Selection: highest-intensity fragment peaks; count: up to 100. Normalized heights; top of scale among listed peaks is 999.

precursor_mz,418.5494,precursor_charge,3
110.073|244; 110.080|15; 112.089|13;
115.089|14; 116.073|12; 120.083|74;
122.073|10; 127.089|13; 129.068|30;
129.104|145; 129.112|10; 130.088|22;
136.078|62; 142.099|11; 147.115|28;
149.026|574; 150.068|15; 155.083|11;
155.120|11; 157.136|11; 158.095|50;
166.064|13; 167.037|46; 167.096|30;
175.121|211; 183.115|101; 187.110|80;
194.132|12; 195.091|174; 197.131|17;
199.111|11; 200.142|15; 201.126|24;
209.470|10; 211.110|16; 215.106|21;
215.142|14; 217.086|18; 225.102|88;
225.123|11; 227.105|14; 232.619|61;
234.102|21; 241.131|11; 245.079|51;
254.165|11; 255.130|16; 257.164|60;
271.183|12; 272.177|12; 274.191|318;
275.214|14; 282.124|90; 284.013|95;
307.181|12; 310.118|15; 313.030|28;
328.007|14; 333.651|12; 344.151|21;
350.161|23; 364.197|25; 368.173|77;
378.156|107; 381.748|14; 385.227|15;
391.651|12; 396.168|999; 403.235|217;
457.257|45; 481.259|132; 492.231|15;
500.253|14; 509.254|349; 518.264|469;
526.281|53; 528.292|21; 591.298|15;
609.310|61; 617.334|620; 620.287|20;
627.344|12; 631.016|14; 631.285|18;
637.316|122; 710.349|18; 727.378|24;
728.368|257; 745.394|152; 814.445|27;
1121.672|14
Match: HGSNIQVDEVR
Match probability: 99%
Other contenders: n/a
Modifications: none | Molecular formula: C51H84N18O19 | Calculated monoisotopic mass: 1252.6160 Da | Explained intensity: 70% | Backbone bonds with an ion: 9 of 10 | From protein: Dipeptidyl peptidase 8 (DPP8, Q6V1X1)
Assigned peaks:
* 396.168 = b4
* 617.334 = y5
* 518.264 = y4
* 509.254 = b5
* 274.191 = y2
* 728.368 = y6-NH3
* 110.073 = imm H
* 403.235 = y3
* 175.121 = y1
* 195.091 = b2
* 745.394 = y6
* 481.259 = a5
* 637.316 = b6
* 378.156 = b4-H2O
* 282.124 = b3
* 187.110 = internal-VD-CO
* 368.173 = a4
* 257.164 = y2-NH3
* 245.079 = internal-DE
* 158.095 = y1-NH3
* 167.096 = a2
* 364.197 = y6-H2O++
* 727.378 = y6-H2O
* 215.106 = internal-VD
* 344.151 = internal-VDE
* 620.287 = b6-NH3
* 217.086 = internal-DE-CO
* 255.130 = b5++
* 385.227 = y3-H2O
* 492.231 = b5-NH3
* 500.253 = y4-H2O
* 112.089 = imm R-NH3

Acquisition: Species sampled: Homo sapiens. Peptides were produced with trypsin as the protease. Ions fragmented via HCD.